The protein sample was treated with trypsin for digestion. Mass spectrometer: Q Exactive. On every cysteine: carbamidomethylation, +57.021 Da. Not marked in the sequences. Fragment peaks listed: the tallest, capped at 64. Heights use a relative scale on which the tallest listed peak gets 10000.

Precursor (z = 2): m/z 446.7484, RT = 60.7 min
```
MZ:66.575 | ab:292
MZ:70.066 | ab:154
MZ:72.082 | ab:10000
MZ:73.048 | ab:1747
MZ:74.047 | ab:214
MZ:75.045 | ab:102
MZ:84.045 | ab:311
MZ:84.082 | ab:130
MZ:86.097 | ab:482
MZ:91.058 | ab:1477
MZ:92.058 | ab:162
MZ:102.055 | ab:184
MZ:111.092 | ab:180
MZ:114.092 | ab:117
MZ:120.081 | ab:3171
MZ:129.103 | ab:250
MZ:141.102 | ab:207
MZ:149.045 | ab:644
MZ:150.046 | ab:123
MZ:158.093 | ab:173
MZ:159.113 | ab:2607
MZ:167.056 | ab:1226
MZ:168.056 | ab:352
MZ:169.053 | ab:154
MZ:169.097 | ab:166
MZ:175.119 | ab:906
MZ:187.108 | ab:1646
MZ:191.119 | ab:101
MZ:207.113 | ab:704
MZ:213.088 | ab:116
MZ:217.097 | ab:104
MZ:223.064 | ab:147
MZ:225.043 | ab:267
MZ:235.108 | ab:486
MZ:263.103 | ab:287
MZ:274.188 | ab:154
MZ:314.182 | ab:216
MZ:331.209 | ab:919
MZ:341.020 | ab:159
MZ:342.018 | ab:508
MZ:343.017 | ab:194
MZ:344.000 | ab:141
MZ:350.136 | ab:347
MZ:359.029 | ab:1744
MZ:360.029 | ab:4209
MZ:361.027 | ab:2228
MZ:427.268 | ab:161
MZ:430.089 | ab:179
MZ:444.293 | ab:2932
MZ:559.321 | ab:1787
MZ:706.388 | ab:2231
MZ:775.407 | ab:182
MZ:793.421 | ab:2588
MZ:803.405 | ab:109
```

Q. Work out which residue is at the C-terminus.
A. The residue is arginine (R).

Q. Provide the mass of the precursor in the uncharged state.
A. By the relation M = (m/z − 1.00728) × 2, M is 891.482 Da.

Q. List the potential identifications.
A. VSFDLGVR (99%)

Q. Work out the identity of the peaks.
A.
175.119: y1
274.188: y2
331.209: y3
444.293: y4
559.321: y5
706.388: y6
793.421: y7
187.108: b2
158.093: y1-NH3
314.182: y3-NH3
427.268: y4-NH3
775.407: y7-H2O
169.097: b2-H2O
159.113: a2
207.113: internal SF-CO
217.097: internal SF-H2O
235.108: internal SF
263.103: internal FD
350.136: internal SFD
72.082: Imm-V
86.097: Imm-L/I
120.081: Imm-F

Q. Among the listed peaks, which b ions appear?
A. b2.

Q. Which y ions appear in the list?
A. y1, y2, y3, y4, y5, y6 and y7.

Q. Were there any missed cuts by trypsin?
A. Missed sites: 0.